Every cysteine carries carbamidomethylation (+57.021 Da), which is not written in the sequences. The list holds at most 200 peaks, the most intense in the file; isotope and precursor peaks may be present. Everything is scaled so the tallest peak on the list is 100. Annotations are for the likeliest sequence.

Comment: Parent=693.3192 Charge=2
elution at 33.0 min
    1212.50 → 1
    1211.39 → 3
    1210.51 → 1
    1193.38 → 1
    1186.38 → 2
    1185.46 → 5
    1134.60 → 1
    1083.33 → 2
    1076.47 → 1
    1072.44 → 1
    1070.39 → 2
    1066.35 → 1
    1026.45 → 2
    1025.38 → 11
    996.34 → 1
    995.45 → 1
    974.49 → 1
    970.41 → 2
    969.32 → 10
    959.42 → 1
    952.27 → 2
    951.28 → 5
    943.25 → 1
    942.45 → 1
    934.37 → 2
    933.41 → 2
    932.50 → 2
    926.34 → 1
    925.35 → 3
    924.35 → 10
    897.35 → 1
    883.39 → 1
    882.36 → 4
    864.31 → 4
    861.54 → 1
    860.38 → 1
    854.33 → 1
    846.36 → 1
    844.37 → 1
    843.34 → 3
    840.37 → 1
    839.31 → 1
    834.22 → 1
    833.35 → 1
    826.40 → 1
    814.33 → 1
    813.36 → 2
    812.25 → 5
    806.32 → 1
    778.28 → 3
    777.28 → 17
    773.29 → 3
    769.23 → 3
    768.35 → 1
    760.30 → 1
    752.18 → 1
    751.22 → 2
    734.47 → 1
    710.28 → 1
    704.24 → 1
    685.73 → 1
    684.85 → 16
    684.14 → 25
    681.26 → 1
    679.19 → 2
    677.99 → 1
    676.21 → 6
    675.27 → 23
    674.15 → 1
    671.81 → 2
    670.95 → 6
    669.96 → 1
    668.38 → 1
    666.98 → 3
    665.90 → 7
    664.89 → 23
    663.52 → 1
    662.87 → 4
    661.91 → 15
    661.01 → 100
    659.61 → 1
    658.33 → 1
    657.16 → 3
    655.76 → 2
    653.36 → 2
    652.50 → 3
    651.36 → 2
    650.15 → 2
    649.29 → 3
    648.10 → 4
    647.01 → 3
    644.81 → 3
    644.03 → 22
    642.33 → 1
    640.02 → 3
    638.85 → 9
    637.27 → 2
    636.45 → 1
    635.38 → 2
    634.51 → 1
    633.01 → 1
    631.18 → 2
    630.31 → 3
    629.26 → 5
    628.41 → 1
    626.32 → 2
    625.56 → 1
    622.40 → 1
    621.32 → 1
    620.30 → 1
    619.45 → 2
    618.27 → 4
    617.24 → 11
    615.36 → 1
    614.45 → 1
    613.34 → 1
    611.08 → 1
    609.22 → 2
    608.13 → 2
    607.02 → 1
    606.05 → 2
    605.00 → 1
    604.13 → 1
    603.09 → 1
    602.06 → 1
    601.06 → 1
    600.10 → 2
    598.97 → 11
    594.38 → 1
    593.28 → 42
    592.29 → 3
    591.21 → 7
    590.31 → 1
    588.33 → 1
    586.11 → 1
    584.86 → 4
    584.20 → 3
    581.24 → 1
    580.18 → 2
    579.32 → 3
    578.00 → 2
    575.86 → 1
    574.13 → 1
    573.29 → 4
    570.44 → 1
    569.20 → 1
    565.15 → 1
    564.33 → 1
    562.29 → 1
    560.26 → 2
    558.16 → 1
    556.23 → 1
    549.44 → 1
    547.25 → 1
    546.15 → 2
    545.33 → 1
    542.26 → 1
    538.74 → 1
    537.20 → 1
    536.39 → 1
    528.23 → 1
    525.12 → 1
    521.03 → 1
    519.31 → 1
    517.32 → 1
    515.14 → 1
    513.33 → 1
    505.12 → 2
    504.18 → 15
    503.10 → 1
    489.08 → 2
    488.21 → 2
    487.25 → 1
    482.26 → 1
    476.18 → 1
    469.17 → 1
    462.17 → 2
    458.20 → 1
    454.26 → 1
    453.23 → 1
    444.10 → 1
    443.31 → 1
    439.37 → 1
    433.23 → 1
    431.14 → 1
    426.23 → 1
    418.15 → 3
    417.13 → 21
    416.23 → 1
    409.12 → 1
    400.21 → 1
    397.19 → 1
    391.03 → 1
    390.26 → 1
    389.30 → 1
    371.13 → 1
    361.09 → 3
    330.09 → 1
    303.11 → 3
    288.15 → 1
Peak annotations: 303.11 [y2 +QR]; 417.13 [y3 +N]; 504.18 [y4 +S]; 617.24 [y5 +L]; 777.28 [y6 +C]; 924.35 [y7 +F]; 1025.38 [y8 +T]; 1185.46 [y9 +C]; 593.28 [y9^2]; 361.09 [b3 +SIC]; 609.22 [b5 +TF]; 769.23 [b6 +C]; 882.36 [b7 +L]; 969.32 [b8 +S]; 1083.33 [b9 +N]; 1211.39 [b10 +Q]; 591.21 [b5-H2O]; 751.22 [b6-H2O]; 864.31 [b7-H2O]; 951.28 [b8-H2O]; 684.14 [prec-H2O^2]; 418.15 [y3+i]; 505.12 [y4+i]; 592.29 [b5-H2O+i]; 618.27 [y5+i]; 752.18 [b6-H2O+i]; 778.28 [y6+i]; 883.39 [b7+i]; 925.35 [y7+i]; 952.27 [b8-H2O+i]; 970.41 [b8+i]; 1026.45 [y8+i]; 1186.38 [y9+i]; 1212.50 [b10+i]
Proposed peptide: SICTFCLSNQR - 99%
Modified residues: only the fixed ones; Chemical formula: C56H92N18O19S2; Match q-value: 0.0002; Residues the ladder does not order: S1-I2

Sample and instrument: Fragmentation was carried out by CID, with Orbitrap Fusion ETD as the instrument. Fragment m/z values are accurate only to about 0.5. Sample: chemically synthesised peptides.